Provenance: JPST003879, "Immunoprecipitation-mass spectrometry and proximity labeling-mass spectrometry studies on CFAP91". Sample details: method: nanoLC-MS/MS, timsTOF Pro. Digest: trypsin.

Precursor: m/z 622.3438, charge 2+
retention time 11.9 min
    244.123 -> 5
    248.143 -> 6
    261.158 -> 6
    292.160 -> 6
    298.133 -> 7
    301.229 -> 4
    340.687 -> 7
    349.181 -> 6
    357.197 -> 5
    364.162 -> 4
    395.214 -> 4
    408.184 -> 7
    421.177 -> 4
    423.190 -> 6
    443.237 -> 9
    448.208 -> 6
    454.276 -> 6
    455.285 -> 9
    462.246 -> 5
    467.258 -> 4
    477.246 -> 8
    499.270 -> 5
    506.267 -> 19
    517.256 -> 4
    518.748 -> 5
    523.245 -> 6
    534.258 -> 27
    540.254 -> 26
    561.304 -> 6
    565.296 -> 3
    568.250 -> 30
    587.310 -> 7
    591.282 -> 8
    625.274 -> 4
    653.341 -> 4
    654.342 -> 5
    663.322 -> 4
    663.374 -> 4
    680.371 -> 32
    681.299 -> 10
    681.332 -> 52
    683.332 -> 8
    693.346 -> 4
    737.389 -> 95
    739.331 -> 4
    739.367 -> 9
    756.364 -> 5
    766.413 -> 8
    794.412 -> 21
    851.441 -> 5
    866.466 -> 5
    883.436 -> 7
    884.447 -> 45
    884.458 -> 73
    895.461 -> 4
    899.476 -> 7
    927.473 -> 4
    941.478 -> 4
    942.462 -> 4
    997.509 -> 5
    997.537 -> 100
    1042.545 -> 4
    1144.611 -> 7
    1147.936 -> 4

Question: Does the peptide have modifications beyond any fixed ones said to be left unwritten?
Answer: None.

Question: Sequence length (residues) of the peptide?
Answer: 11 residues.

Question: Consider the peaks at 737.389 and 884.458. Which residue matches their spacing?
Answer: Delta = 147.069; match: phenylalanine (F) (residue mass 147.068).

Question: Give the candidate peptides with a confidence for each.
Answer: VFIFGPEHIGK (confidence 99%)

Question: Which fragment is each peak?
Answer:
y4: 454.28
y5++: 292.16
y6: 680.37
y6++: 340.69
y7: 737.39
y8: 884.46
y9: 997.54
y9++: 499.27
y10: 1144.61
b8: 927.47
y5-H2O: 565.30
y8-H2O: 866.47
a8: 899.48
FI internal: 261.16
PEH internal: 364.16
GPEH internal: 421.18
PEHI internal: 477.25

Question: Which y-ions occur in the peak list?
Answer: y4, y5, y6, y7, y8, y9 and y10.

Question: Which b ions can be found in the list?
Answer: b8.

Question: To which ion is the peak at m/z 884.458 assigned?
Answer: mz=884.458; ion=y8; description=the last 8 residues (FGPEHIGK), charge 1+